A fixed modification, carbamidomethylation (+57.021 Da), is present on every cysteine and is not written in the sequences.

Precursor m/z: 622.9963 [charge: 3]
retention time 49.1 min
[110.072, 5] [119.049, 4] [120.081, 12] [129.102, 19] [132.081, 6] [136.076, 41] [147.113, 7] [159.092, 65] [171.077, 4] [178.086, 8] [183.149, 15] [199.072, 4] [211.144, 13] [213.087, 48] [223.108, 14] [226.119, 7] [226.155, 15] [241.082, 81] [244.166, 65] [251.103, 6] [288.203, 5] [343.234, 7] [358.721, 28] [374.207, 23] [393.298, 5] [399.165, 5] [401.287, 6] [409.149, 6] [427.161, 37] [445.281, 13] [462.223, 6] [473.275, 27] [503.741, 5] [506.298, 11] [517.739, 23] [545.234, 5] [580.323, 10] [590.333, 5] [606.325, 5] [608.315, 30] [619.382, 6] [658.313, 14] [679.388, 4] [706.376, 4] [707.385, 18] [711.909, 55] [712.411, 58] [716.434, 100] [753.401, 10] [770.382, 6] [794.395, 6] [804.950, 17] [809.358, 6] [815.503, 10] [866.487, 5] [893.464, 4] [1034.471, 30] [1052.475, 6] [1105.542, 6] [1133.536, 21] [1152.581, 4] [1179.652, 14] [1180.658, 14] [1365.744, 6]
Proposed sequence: [Acetyl]-SEWPREPQVPLYVPK [99%]
Mods: acetylation on the N-terminus
Molecular formula: C88H131N21O24
Error: -0.3 ppm
Explained intensity: 75%
Cleavages seen: 9 of 14
Organism: Homo sapiens
Residues the ladder does not order: S1-E2, P4-Q8
Fragment matches:
147.113 y1 +K
244.166 y2 +P
343.234 y3 +V
506.298 y4 +Y
619.382 y5 +L
716.434 y6 +P
358.721 y6 2+
815.503 y7 +V
711.909 y12 2+
804.950 y13 2+ +W
1052.475 b8
129.102 y1-H2O
226.155 y2-H2O
241.082 b2-H2O
427.161 b3-H2O
809.358 b6-H2O
1034.471 b8-H2O
517.739 b8-H2O 2+
1133.536 b9-H2O
183.149 internal PL-CO
211.144 internal PL
226.119 internal PQ
374.207 internal PLY
473.275 internal VPLY
608.315 internal PREPQ
707.385 internal PREPQV
136.076 Y immonium
159.092 W immonium
712.411 y12 2+ iso1

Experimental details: Source species: Homo sapiens. Proteins were subjected to digestion with trypsin. Precursor fragmentation: HCD.